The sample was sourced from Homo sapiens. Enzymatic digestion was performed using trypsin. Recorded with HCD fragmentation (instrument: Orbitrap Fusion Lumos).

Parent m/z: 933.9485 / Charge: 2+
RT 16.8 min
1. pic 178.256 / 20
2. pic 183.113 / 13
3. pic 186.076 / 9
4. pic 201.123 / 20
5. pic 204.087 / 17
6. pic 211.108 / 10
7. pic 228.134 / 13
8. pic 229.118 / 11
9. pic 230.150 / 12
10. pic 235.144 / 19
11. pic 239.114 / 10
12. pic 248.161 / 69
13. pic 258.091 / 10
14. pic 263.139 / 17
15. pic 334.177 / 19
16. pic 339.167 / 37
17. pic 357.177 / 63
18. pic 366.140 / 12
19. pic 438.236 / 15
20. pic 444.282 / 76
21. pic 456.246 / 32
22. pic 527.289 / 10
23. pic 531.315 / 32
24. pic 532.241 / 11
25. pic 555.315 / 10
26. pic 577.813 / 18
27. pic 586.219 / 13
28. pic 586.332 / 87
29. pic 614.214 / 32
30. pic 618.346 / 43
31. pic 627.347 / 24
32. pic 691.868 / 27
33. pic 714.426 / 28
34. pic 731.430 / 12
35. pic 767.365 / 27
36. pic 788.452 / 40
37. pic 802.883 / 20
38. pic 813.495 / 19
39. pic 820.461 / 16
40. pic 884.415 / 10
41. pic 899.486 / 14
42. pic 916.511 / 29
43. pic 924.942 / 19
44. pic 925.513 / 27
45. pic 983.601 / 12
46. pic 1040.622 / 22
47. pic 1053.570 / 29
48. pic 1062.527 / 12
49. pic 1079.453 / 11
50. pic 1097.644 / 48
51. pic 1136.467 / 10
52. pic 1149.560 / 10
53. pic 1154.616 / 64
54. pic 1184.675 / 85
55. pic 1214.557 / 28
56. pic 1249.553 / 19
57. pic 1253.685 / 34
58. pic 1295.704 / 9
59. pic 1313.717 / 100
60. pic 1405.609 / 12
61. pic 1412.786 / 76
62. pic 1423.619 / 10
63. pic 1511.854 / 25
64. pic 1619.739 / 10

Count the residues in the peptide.
17 residues.

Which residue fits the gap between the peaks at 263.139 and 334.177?
The separation is 71.038, consistent with alanine (A) at residue mass 71.037.

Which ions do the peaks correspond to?
248.161 y2 +TK | 444.282 y4 +PV | 531.315 y5 +S | 618.346 y6 +S | 731.430 y7 +L | 788.452 y8 +G | 916.511 y9 +Q | 1053.570 y10 +H | 527.289 y10++ | 1154.616 y11 +T | 577.813 y11++ | 1253.685 y12 +V | 627.347 y12++ | 691.868 y13++ +E | 767.365 y14++ +C[+47.9847] | 802.883 y15++ +A | 884.415 y16++ +Y | 263.139 b2 +VY | 334.177 b3 +A | 614.214 b5 +C[+47.9847]E | 1079.453 b9 | 1136.467 b10 +G | 1249.553 b11 +L | 1423.619 b13 +SS | 1619.739 b15 +PV | 230.150 y2-H2O | 899.486 y9-NH3 | 1405.609 b13-H2O | 235.144 a2 | 586.219 a5 | 924.942 p-H2O++ | 183.113 int VT-H2O | 201.123 int VT | 211.108 int EV-H2O | 229.118 int EV | 239.114 int TH

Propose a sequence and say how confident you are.
VYAC[+47.9847]EVTHQGLSSPVTK
Assignment confidence: 90%
Other possibilities: none found

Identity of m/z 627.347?
The ion at m/z 627.347 is y12++, corresponding to the last 12 residues (VTHQGLSSPVTK), charge 2+.

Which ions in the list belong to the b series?
b2, b3, b5, b9, b10, b11, b13 and b15.

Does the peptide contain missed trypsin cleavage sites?
No site was missed.

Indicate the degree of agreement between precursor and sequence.
The error is -0.3 ppm, given a calculated m/z of 933.9487.